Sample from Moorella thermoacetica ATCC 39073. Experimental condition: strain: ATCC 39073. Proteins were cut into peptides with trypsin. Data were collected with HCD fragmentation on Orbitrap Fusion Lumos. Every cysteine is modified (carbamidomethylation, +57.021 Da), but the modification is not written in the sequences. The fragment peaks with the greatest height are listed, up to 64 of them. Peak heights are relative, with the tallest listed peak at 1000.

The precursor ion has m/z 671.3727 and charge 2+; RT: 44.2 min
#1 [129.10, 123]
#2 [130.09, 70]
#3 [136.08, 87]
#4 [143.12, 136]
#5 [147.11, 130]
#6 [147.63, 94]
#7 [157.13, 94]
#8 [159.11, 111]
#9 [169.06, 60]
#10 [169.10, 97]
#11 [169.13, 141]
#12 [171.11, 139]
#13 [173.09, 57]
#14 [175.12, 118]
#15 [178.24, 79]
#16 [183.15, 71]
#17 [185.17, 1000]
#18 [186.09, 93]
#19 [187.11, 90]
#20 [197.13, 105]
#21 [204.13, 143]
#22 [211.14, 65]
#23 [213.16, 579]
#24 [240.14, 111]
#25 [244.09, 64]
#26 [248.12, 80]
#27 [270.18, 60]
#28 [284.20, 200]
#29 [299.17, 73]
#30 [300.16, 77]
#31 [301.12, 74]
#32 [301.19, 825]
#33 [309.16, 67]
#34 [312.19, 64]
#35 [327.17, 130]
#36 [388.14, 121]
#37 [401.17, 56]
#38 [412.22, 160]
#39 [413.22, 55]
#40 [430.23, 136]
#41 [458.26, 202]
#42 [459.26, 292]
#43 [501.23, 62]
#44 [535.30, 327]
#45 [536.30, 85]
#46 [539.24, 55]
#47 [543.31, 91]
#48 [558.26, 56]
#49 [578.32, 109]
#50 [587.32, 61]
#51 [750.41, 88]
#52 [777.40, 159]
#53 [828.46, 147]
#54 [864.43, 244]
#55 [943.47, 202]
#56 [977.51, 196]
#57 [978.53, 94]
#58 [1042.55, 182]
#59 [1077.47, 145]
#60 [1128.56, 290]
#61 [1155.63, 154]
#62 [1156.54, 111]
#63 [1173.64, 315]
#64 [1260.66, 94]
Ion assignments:
147.11: y1 +K
1042.55: y9
1155.63: y10 +L
578.32: y10++
187.11: b2 +SV
129.10: y1-H2O
130.09: y1-NH3
169.10: b2-H2O
159.11: a2
Suggested sequence: SVLGELDRPEVK - good, 90%
Modified residues: none
Calculated monoisotopic mass: 1340.7300 Da
Share of listed intensity explained: 11%
Measured neutral mass: 1340.731 Da
Residues the ladder does not order: S1-V2, G4-V11
Likely also present: VLGQDGVEIEPGK (2+, m/z 670.86): y2 204.13, b2 213.16, b3 270.18, y3 301.19, y4 430.23, y5 543.31, y9 943.47, y11 1128.56